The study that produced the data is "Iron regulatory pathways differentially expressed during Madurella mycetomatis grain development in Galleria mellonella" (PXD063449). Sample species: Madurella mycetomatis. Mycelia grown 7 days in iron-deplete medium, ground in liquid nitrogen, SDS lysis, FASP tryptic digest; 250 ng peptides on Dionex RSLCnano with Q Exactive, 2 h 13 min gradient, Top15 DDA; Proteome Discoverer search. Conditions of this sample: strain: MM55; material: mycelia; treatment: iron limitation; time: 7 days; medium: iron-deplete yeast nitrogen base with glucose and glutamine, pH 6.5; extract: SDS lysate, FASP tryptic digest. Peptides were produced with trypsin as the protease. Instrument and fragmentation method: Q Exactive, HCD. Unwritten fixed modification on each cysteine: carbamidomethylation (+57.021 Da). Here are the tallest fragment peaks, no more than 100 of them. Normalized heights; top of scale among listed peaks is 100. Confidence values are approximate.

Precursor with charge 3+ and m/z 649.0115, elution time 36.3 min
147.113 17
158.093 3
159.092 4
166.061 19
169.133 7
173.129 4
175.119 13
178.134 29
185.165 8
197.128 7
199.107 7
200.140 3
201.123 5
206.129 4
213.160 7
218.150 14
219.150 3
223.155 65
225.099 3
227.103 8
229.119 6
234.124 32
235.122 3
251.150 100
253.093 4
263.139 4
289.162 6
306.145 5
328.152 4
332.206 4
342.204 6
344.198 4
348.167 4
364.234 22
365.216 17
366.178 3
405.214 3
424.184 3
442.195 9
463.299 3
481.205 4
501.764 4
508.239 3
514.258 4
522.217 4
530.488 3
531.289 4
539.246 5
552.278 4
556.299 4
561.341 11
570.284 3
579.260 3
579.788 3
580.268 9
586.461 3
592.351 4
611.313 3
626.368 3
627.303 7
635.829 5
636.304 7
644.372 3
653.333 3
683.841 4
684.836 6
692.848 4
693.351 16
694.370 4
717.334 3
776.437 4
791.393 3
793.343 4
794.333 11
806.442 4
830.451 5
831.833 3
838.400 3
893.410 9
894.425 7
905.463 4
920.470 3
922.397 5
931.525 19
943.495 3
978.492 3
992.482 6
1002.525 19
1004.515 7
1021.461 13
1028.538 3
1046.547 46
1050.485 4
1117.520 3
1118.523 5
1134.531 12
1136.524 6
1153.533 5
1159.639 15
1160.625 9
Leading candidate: LHIVEVDHPETNPVFAK (99%)
Elemental formula: C89H137N23O26
Monoisotopic mass: 1944.0105 Da
Precursor error: +1.1 ppm
Matched intensity: 41%
Bond coverage: 14 of 16
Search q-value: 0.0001
Source protein: Clathrin heavy chain (MMYC01_202947, A0A175WAT4)
Taxon: Madurella mycetomatis
Neutral mass: 1944.013 Da
Matched peaks: {"147.113": "y1", "200.140": "y2-H2O", "201.123": "y2-NH3", "218.150": "y2", "223.155": "a2", "251.150": "b2", "328.152": "int. PET", "342.204": "int. IVE", "344.198": "int. PVF", "364.234": "b3", "365.216": "y3", "442.195": "int. PETN", "463.299": "b4", "481.205": "int. EVDH", "501.764": "y9++", "539.246": "int. PETNP", "561.341": "y5", "592.351": "b5", "611.313": "y16+++", "635.829": "b11++", "683.841": "b12-H2O++", "692.848": "b12++", "776.437": "y7", "791.393": "y14++", "806.442": "b7", "905.463": "y8", "943.495": "b8", "1002.525": "y9"}